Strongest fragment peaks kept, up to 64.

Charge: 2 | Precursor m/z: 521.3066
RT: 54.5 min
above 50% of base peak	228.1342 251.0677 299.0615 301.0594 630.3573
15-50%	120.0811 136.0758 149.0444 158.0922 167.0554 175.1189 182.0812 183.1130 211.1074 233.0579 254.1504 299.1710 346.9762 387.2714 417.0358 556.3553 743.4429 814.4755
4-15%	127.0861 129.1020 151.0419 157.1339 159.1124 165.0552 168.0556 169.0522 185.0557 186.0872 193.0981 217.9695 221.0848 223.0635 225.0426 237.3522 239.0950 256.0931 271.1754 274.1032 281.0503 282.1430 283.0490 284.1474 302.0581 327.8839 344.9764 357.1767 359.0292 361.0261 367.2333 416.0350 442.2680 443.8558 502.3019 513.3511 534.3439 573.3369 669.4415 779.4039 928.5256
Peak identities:
- 158.0922: y1-17
- 175.1189: y1
- 211.1074: b2-17
- 228.1342: b2
- 271.1754: a3
- 282.1430: b3-17
- 299.1710: b3
- 357.1767: LGAD internal
- 387.2714: y3
- 502.3019: y4
- 573.3369: y5
- 630.3573: y6
- 743.4429: y7
- 814.4755: y8
- 928.5256: y9
Best match: LNALGADIVR - confident
Modified residues: none
Formula: C45H80N14O14
Monoisotopic mass: 1040.5978 Da
Cleavages seen: 8 of 9
From protein: UDP-N-acetylglucosamine 1-carboxyvinyltransferase (murA, A0A918Q9S0)
Protein positions: 424-433
Order not fixed by the main ion series: I8-V9

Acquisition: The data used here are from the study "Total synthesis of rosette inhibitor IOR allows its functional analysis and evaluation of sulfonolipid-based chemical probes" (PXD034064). Enzymatic digestion was performed using trypsin.